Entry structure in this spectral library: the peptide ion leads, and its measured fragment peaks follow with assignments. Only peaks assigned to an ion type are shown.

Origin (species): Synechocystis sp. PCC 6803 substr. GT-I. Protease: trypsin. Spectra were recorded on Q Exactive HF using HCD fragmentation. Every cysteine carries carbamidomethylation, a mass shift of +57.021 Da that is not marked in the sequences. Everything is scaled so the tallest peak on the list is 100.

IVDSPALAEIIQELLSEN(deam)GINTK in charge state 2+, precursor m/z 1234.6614
185.165 [22] = a2;
203.066 [8] = internal DS;
213.160 [17] = b2;
248.161 [11] = y2;
282.181 [16] = internal PAL;
328.185 [13] = b3;
353.218 [12] = internal PALA;
362.204 [24] = y3;
371.156 [11] = internal DSPA;
415.218 [20] = b4;
482.262 [25] = internal PALAE;
484.278 [8] = internal EIIQ;
532.309 [74] = y5;
565.300 [12] = b6-H2O;
583.309 [31] = b6;
595.346 [21] = internal PALAEI;
647.336 [77] = y6;
696.392 [26] = b7;
767.430 [19] = b8;
776.379 [30] = y7;
863.411 [100] = y8;
878.462 [11] = b9-H2O;
896.472 [43] = b9;
976.497 [49] = y9;
991.545 [9] = b10-H2O;
1009.557 [34] = b10;
1027.555 [9] = y19²⁺;
1089.580 [40] = y10;
1122.635 [13] = b11;
1201.594 [8] = y11-NH3;
1218.621 [45] = y11;
1328.675 [7] = y12-H2O;
1329.654 [27] = y12-NH3;
1346.682 [52] = y12;
1379.741 [14] = b13;
1441.746 [7] = y13-H2O;
1459.765 [93] = y13;
1572.851 [43] = y14;
1683.874 [9] = y15-H2O;
1701.891 [54] = y15;
1755.907 [10] = y16-NH3;
1772.932 [71] = y16;
1886.015 [24] = y17;
1957.054 [8] = y18;
2054.100 [24] = y19
How sure: 99%

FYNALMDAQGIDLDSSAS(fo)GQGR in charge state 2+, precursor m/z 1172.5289
175.118 [9] = y1;
186.086 [8] = internal NA;
232.141 [15] = y2;
278.112 [6] = internal YN;
283.144 [18] = a2;
299.172 [17] = internal NAL;
311.139 [13] = b2;
349.149 [10] = internal YNA;
417.217 [12] = y4;
425.182 [46] = b3;
430.209 [4] = internal NALM;
468.221 [7] = a4;
496.219 [44] = b4;
532.244 [10] = y5;
581.305 [10] = a5;
592.277 [11] = b5-NH3;
603.280 [9] = y6;
609.303 [19] = b5;
690.317 [12] = y7;
723.316 [5] = b6-NH3;
740.343 [7] = b6;
777.348 [58] = y8;
855.367 [6] = b7;
892.376 [26] = y9;
909.375 [8] = b8-NH3;
926.403 [7] = b8;
1005.457 [38] = y10;
1054.467 [4] = b9;
1111.479 [4] = b10;
1120.486 [77] = y11;
1233.574 [25] = y12;
1290.593 [100] = y13;
1401.628 [26] = y14-NH3;
1418.650 [29] = y14;
1489.688 [42] = y15;
1587.681 [4] = y16-NH3;
1604.716 [64] = y16;
1718.718 [8] = y17-NH3;
1735.755 [71] = y17;
1848.840 [23] = y18;
1919.870 [3] = y19
How sure: 90%

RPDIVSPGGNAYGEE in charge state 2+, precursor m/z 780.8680
136.076 [77] = Imm-Y;
148.060 [54] = y1;
159.077 [16] = internal GE-CO;
187.071 [40] = internal GE;
259.093 [49] = y2-H2O;
277.103 [7] = y2;
326.146 [8] = internal PGGN;
334.126 [11] = y3;
350.135 [15] = internal YGE;
369.187 [10] = b3;
479.177 [8] = y4-H2O;
482.272 [16] = b4;
497.184 [12] = y4;
497.261 [47] = b10²⁺;
532.778 [69] = b11²⁺;
581.341 [66] = b5;
650.361 [9] = b6-H2O;
668.372 [64] = b6;
879.469 [13] = b9;
893.367 [50] = y9;
980.390 [12] = y10;
993.510 [37] = b10;
1036.554 [27] = a11;
1064.550 [100] = b11;
1199.617 [27] = a12;
1227.609 [72] = b12;
1284.634 [29] = b13
How sure: 99%